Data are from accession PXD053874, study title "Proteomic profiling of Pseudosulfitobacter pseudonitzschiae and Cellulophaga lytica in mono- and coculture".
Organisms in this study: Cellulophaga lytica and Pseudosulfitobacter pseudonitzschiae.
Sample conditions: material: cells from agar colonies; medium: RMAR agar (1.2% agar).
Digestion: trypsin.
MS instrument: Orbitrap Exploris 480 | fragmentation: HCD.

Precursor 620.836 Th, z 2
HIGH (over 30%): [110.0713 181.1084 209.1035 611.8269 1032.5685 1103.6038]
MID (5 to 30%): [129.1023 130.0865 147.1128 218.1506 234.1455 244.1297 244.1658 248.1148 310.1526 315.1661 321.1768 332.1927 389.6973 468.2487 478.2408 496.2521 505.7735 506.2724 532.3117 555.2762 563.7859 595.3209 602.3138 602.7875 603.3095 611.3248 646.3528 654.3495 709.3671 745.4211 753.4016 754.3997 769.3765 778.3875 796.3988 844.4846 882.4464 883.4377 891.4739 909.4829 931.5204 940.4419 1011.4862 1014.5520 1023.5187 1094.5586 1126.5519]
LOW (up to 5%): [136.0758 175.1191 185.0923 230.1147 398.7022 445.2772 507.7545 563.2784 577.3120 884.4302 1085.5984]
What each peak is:
m/z 147.1128: y1
m/z 218.1506: y2
m/z 332.1927: y3
m/z 445.2772: y4
m/z 532.3117: y5
m/z 646.3528: y6
m/z 745.4211: y7
m/z 844.4846: y8
m/z 931.5204: y9
m/z 1032.5685: y10
m/z 1103.6038: y11
m/z 209.1035: b2
m/z 310.1526: b3
m/z 496.2521: b5
m/z 595.3209: b6
m/z 709.3671: b7
m/z 796.3988: b8
m/z 398.7022: b8++
m/z 909.4829: b9
m/z 1023.5187: b10
m/z 1094.5586: b11
m/z 129.1023: y1-H2O
m/z 130.0865: y1-NH3
m/z 315.1661: y3-NH3
m/z 1014.5520: y10-H2O
m/z 1085.5984: y11-H2O
m/z 478.2408: b5-H2O
m/z 577.3120: b6-H2O
m/z 778.3875: b8-H2O
m/z 389.6973: b8-H2O++
m/z 891.4739: b9-H2O
m/z 181.1084: a2
m/z 611.8269: prec-H2O++
m/z 110.0713: imm. H
Assignment: HATSVVNSLNAK (0.99)
Modified residues: none
Theoretical neutral mass: 1239.6571 Da
Share of listed intensity explained: 73%
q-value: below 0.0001
Source protein: Peptidoglycan-binding lysin domain protein (Celly_0224, F0RH21)
Location: 663-674
Protein's organism: Cellulophaga lytica
Order not shown by the fragments: none
Apparently also in the isolation window: QTAGNDVSFSSK, charge 2, m/z 620.79; its peaks: b2 230.1147, y2 234.1455, y3 321.1768, y4 468.2487, y5 555.2762, y6 654.3495, y7 769.3765, y9 940.4419